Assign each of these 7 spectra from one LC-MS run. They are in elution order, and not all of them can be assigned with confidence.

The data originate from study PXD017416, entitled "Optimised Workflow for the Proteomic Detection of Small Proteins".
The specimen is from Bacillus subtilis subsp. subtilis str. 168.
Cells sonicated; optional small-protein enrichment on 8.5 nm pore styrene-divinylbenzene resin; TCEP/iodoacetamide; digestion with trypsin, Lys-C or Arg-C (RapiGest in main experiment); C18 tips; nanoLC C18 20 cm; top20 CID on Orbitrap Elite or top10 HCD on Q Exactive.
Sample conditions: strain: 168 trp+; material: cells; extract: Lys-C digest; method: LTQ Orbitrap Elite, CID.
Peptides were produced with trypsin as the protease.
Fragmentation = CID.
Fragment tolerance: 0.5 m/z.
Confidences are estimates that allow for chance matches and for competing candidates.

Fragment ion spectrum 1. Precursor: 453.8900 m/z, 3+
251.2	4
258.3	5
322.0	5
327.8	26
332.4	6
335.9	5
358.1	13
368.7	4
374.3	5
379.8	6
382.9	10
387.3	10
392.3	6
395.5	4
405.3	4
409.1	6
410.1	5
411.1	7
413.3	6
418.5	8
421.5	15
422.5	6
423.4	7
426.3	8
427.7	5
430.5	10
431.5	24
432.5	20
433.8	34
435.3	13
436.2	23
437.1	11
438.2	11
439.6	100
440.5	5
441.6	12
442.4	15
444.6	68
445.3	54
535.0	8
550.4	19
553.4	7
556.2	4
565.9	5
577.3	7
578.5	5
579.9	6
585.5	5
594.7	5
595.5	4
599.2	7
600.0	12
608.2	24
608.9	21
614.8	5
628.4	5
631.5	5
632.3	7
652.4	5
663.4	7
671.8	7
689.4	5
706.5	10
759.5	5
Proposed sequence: [+43.0058]-TFREETDYKK (confidence 0.70)
Neutral mass: 1358.648 Da
Ion assignments: y_5++ (327.8); y_8++ (535.0); y_4 (553.4); b_4 (577.3); y_9++ (608.2); b_5 (706.5)

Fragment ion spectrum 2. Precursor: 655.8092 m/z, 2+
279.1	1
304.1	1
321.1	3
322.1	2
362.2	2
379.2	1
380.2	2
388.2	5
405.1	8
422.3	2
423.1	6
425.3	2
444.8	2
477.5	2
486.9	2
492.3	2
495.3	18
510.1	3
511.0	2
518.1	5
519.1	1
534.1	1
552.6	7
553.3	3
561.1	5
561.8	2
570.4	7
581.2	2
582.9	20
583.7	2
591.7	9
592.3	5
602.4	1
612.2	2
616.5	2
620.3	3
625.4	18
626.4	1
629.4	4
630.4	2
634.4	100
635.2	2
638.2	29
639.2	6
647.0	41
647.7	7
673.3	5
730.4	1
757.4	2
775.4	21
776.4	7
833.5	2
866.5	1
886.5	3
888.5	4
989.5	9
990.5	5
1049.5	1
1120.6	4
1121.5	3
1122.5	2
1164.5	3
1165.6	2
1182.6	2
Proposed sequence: [+43.0058]-YDTIHGRYDK (confidence 0.90)
Modifications: carbamylation on the N-terminus | Error: -1.0 ppm | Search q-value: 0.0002 | From protein: Glyceraldehyde-3-phosphate dehydrogenase 2 (gapB, O34425) | Taxon: Bacillus subtilis | Neutral mass: 1309.604 Da
Ion assignments: b_2 (322.1); y_6++ (388.2); b_3-H2O (405.1); b_3 (423.1); y_8++ (495.3); b_4-H2O (518.1); b_4-H2O M+1 (519.1); y_4 (581.2); b_9++ (582.9); y_5-H2O (620.3); y_5 (638.2); y_5 M+1 (639.2); parent-H2O++ (647.0); b_5 (673.3); y_6-H2O (757.4); y_6 (775.4); y_6 M+1 (776.4); b_7 (886.5); y_7 (888.5); y_8 (989.5); y_8 M+1 (990.5); b_8 (1049.5); b_9 (1164.5); b_9 M+1 (1165.6)

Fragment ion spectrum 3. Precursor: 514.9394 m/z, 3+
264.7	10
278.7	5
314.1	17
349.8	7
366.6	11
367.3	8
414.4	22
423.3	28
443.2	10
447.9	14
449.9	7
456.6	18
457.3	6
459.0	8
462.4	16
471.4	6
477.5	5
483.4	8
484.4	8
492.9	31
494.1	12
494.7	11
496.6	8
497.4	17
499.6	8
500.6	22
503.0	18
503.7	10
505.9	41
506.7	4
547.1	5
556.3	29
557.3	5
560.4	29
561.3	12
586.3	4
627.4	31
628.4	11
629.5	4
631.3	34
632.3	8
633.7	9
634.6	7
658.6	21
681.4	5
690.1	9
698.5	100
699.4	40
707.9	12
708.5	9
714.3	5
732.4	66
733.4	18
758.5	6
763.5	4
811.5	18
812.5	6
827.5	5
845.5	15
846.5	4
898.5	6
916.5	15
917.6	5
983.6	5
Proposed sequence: [+43.0058]-DRQIAALTAHFEK (confidence 0.70)
Neutral mass: 1541.796 Da
Ion assignments: b_4++ (278.7); b_5++ (314.1); b_6++ (349.8); y_6++ (366.6); y_7-H2O++ (414.4); y_3 (423.3); b_3 (443.2); b_8-H2O++ (447.9); y_8++ (459.0); y_12+++ (462.4); b_9-H2O++ (483.4); y_9++ (494.7); b_4 (556.3); b_4 M+1 (557.3); y_4 (560.4); y_4 M+1 (561.3); b_5 (627.4); b_5 M+1 (628.4); y_5 (631.3); y_5 M+1 (632.3); b_6-NH3 (681.4); b_6 (698.5); b_6 M+1 (699.4); y_6 (732.4); y_6 M+1 (733.4); b_7 (811.5); b_7 M+1 (812.5); y_7 (845.5); y_7 M+1 (846.5); y_8-H2O (898.5); y_8 (916.5); y_8 M+1 (917.6); b_9 (983.6)

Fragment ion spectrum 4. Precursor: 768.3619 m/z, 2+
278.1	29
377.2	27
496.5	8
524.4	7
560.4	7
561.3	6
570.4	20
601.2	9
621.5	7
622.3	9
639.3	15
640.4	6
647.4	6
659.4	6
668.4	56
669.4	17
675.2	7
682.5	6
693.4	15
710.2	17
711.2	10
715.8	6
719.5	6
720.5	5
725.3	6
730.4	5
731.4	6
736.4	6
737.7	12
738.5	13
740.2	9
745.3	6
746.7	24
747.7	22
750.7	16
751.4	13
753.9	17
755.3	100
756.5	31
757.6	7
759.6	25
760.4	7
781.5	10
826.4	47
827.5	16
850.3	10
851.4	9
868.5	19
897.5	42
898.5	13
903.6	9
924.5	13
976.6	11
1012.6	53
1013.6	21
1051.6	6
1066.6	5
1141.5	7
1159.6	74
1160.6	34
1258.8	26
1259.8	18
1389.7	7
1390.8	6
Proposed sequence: YNVFDAASPFGGYK (confidence 0.99)
Modifications: none | Error: +0.0 ppm | From protein: Putative aldehyde dehydrogenase DhaS (dhaS, O34660) | Taxon: Bacillus subtilis | Neutral mass: 1534.709 Da
Ion assignments: b_2 (278.1); b_3 (377.2); b_4 (524.4); b_5-NH3 (622.3); b_5 (639.3); b_5 M+1 (640.4); y_6 (668.4); y_6 M+1 (669.4); a_6 (682.5); b_6-NH3 (693.4); b_6 (710.2); b_6 M+1 (711.2); y_7 (755.3); y_7 M+1 (756.5); parent-H2O++ (759.6); b_7 (781.5); y_8 (826.4); y_8 M+1 (827.5); b_8 (868.5); y_9 (897.5); y_9 M+1 (898.5); y_10 (1012.6); y_10 M+1 (1013.6); y_11 (1159.6); y_11 M+1 (1160.6); b_13 (1389.7); b_13 M+1 (1390.8)

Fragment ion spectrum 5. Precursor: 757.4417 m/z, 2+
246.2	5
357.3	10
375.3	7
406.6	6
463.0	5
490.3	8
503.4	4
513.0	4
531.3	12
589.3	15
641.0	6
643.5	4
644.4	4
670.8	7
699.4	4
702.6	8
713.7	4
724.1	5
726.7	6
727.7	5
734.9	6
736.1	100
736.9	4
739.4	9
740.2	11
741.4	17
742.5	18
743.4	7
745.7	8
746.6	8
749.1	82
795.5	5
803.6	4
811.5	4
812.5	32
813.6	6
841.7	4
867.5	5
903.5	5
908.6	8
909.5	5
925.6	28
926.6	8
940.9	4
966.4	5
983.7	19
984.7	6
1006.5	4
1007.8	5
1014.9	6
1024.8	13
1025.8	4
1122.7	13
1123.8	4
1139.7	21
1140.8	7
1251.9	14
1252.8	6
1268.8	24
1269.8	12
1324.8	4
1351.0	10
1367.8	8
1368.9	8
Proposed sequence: [+43.0058]-RLAFPLAIVDEVK (confidence 0.75)
Neutral mass: 1512.869 Da
Ion assignments: y_2 (246.2); y_3-H2O (357.3); y_3 (375.3); y_4 (490.3); a_4 (503.4); b_4 (531.3); y_5 (589.3); y_6 (702.6); b_6 (741.4); b_7-NH3 (795.5); b_7 (812.5); b_7 M+1 (813.6); b_8-NH3 (908.6); b_8-NH3 M+1 (909.5); b_8 (925.6); b_8 M+1 (926.6); y_9 (983.7); y_9 M+1 (984.7); b_9-NH3 (1007.8); b_9 (1024.8); b_9 M+1 (1025.8); b_10-NH3 (1122.7); b_10-NH3 M+1 (1123.8); b_10 (1139.7); b_10 M+1 (1140.8); b_11-NH3 (1251.9); b_11-NH3 M+1 (1252.8); b_11 (1268.8); b_11 M+1 (1269.8); b_12 (1367.8); b_12 M+1 (1368.9)

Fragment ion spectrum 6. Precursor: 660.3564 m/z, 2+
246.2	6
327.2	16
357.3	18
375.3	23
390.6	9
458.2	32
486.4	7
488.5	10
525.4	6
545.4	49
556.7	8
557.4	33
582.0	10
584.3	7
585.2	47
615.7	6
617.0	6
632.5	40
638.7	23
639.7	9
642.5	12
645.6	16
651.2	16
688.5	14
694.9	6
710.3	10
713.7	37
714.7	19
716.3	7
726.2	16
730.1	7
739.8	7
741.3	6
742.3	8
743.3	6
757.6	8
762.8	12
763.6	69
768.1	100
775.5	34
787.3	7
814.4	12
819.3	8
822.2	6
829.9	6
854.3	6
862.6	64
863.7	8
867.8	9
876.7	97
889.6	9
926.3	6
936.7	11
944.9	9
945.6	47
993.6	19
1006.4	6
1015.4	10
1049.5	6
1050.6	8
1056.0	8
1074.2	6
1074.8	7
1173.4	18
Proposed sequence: [+43.0058]-GLLMVMSGIEVK (confidence 0.85)
Modifications: carbamylation on the N-terminus | Error: -0.5 ppm | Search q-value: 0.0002 | From protein: Probable inactive metalloprotease YmfF (ymfF, O31764) | Taxon: Bacillus subtilis | Neutral mass: 1318.698 Da
Ion assignments: y_2 (246.2); b_3 (327.2); y_3-H2O (357.3); y_3 (375.3); b_4 (458.2); y_4 (488.5); y_5 (545.4); b_5 (557.4); y_6 (632.5); b_6 (688.5); y_7 (763.6); b_7 (775.5); b_8-H2O (814.4); y_8 (862.6); y_8 M+1 (863.7); b_9 (945.6); y_9 (993.6); b_10 (1074.8); b_11 (1173.4)

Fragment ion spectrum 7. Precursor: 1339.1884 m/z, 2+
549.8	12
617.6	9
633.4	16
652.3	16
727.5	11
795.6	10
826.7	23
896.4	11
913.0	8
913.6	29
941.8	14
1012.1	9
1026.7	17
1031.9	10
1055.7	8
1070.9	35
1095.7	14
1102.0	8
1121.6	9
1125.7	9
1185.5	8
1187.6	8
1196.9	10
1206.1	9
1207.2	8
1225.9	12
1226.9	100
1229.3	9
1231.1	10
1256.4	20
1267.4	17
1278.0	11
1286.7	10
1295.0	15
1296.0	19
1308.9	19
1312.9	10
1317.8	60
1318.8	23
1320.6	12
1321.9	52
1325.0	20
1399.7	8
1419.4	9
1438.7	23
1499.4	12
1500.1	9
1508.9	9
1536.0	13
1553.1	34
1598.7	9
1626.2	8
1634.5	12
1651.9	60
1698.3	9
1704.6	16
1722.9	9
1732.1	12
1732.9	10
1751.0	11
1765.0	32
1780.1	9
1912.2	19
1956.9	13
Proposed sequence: [+43.0058]-TYELTDFIVNVLGVEDVGATLHTK (confidence 0.75)
Neutral mass: 2676.362 Da
Ion assignments: b_5-H2O (633.4); y_7 (727.5); y_8 (826.7); b_7 (913.6); y_9 (941.8); b_8 (1026.7); y_20-H2O++ (1055.7); y_10 (1070.9); b_9 (1125.7); y_12 (1226.9); y_23++ (1267.4); b_11-NH3 (1321.9); b_13 (1508.9); y_15-NH3 (1536.0); y_15 (1553.1); y_16 (1651.9); y_17 (1765.0); y_18 (1912.2)